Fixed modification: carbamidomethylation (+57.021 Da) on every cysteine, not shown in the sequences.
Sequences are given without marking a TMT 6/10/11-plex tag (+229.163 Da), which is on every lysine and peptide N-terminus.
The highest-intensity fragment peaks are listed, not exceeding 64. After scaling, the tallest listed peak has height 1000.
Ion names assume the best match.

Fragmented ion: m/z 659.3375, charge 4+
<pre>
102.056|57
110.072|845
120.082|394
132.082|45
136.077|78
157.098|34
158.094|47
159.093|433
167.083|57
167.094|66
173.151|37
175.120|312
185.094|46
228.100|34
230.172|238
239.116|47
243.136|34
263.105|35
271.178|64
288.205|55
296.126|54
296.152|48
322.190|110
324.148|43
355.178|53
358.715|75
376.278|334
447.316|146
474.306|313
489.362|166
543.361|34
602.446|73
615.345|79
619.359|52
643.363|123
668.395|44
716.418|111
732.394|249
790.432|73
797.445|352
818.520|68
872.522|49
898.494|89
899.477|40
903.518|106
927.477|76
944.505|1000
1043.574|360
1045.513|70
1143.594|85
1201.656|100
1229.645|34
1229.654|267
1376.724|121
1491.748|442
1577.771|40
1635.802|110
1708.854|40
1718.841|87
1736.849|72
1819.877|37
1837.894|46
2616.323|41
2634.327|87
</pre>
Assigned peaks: 175.12 [y1 +R]; 288.21 [y2 +I]; 474.31 [y4 +SV]; 797.45 [y6 +HW]; 898.49 [y7 +T]; 1143.59 [y10 +SGT]; 615.35 [b3 +NRD]; 944.51 [b6 +TLD]; 1043.57 [b7 +V]; 1229.65 [b8 +W]; 1376.72 [b9 +F]; 1491.75 [b10 +D]; 1635.80 [b12 +SG]; 1736.85 [b13 +T]; 1837.89 [b14 +T]; 158.09 [y1-NH3]; 271.18 [y2-NH3]; 643.36 [y5-NH3]; 927.48 [b6-NH3]; 1718.84 [b13-H2O]; 1819.88 [b14-H2O]; 1201.66 [a8]; 1708.85 [a13]; 2634.33 [parent]; 239.12 [int. TH]; 263.11 [int. FD]; 296.15 [int. HW-CO]; 324.15 [int. HW]; 110.07 [imm(H)]; 120.08 [imm(F)]; 159.09 [imm(W)]; 230.17 [cleaved tag]
Best candidate: NRDTLDVWFDSGTTHWSVIR [98%]
Modified residues: only the fixed ones | Elemental formula: C115[13C]4H177N32[15N]O35 | Monoisotopic mass: 2633.3189 Da | Precursor error: +0.7 ppm | Matched intensity: 69% | Cleavages seen: 12 of 19 | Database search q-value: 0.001 | Organism: Cupriavidus necator | Residues whose order the peaks leave open: N1-D3, T4-D6, S11-G12, H15-W16, S17-V18

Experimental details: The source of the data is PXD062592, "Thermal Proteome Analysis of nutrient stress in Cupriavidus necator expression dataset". Species sampled: Cupriavidus necator H16. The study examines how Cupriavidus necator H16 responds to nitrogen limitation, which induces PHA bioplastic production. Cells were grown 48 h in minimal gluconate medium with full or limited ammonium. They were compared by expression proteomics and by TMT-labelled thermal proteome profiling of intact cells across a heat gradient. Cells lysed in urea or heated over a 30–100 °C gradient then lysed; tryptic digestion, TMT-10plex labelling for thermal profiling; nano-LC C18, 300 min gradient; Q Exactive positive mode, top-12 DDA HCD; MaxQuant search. Digestion was done with trypsin. Analysis was carried out on Q Exactive. Note that fragments of known charge are reported as if singly charged.